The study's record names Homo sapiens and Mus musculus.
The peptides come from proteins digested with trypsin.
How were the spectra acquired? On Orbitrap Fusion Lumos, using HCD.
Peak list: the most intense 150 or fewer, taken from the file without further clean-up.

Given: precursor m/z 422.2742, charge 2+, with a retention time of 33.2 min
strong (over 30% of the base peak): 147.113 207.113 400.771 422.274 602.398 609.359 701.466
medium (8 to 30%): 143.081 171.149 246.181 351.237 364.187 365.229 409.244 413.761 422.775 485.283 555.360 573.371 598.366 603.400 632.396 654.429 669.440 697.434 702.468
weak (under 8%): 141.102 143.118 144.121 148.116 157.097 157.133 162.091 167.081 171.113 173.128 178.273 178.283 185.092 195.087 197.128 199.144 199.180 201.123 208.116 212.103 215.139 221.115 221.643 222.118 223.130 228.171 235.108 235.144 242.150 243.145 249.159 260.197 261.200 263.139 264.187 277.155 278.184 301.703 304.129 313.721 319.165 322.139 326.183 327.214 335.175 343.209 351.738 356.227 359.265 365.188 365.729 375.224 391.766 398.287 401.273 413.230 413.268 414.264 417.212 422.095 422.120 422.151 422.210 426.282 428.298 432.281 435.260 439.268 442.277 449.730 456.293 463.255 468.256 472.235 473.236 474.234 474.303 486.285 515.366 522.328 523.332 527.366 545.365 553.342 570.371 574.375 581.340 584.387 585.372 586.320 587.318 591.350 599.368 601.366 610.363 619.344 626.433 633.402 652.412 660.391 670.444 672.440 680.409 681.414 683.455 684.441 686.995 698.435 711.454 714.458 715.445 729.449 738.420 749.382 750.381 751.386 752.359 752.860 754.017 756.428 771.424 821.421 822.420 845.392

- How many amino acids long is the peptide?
  Number of residues: 7.

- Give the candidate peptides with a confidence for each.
  (carb)-VVSRLVK
Assignment confidence: 0.85

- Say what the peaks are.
  y1 147.113
y2 246.181
y3 359.265
y4 515.366
y5 602.398
y5^2 301.703
y6 701.466
y6^2 351.237
b1 143.081
b2 242.150
b4 485.283
b4^2 243.145
b5 598.366
b6 697.434
y2-H2O 228.171
y5-H2O 584.387
y5-NH3 585.372
y6-H2O 683.455
y6-NH3 684.441
b4-NH3 468.256
b5-NH3 581.340
b6-NH3 680.409
a5 570.371
a6 669.440
prec-H2O^2 413.268
prec-NH3^2 413.761
prec^2 422.274
int. VSR 343.209
int. VSRL 456.293
y1 isotope 148.116
y6^2 isotope 351.738
prec-NH3^2 isotope 414.264
prec^2 isotope 422.775
b4 isotope 486.285
b5 isotope 599.368
y5 isotope 603.400
a6 isotope 670.444
b6-NH3 isotope 681.414
b6 isotope 698.435
y6 isotope 702.468

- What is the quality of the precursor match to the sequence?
  By calculation the m/z is 422.2742, which means an error of +0.1 ppm.